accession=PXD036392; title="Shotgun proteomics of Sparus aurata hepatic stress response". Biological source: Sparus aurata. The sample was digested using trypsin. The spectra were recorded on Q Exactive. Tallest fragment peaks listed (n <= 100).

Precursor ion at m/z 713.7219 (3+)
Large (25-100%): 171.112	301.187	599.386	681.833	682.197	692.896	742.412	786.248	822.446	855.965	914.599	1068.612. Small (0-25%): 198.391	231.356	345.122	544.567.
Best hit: VAAQQSATGASVVTVRPSQPGK (confidence 0.60)
Fragment annotation: {"301.19": "y3+", "1068.61": "y10+", "742.41": "y15++", "171.11": "b2+", "855.97": "b18++"}